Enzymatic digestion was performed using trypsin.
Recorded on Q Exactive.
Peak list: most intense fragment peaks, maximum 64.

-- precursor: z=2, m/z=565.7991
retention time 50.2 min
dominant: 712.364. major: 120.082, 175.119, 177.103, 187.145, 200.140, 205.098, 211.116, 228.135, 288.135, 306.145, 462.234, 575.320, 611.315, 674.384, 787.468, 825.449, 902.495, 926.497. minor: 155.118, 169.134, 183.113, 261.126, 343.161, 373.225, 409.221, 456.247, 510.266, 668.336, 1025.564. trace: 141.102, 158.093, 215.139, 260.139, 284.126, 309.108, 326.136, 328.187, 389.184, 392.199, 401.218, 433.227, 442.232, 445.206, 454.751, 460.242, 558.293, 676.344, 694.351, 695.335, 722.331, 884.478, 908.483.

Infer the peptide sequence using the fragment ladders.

Precursor m/z = 565.7991, charge = 2+, neutral mass = 1129.584 Da.

y series | from C-terminus | start H2O + H+ (19.018):
y1 175.119: +156.101 = R
y3 409.221: +234.102 = a gap that could be A + Y, or F + S, or H + P
y4 510.266: +101.045 = T
y5 611.315: +101.049 = T
y6 712.364: +101.049 = T
y7 825.449: +113.085 = L/I
y8 926.497: +101.048 = T
Subtract the last y ion from the whole peptide (MH+): 204.09 = a gap that could be F + G

We read the b series from the N-terminus, starting from a proton (1.007):
b2 205.098: +204.091 = a gap that could be F + G
b3 306.145: +101.047 = T

That gives <gap 204.091>TLTTT<gap 234.102>R; these steps do not settle the rest. L is written for L/I.

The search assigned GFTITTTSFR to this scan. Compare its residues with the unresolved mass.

Gap 204.091 -> GF (204.090)
Gap 234.102 -> SF (234.100)
Total: 1129.577 Da calculated, 1129.584 Da from the precursor.

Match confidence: confident
Interpreted peaks: 712.364 y6, 177.103 a2, 611.315 y5, 825.449 y7, 926.497 y8, 288.135 b3-H2O, 187.145 int. TI-CO, 306.145 b3, 120.082 immonium F, 205.098 b2, 175.119 y1, 510.266 y4, 409.221 y3, 401.218 b4-H2O, 215.139 int. TI, 454.751 y8-H2O^2+, 694.351 y6-H2O, 908.483 y8-H2O, 158.093 y1-NH3, 695.335 y6-NH3
Probably mixed in: NLDLVIGTER (2+), giving 228.135 b2, 343.161 b3, 456.247 b4, 462.234 y4, 575.320 y5, 674.384 y6, 787.468 y7, 902.495 y8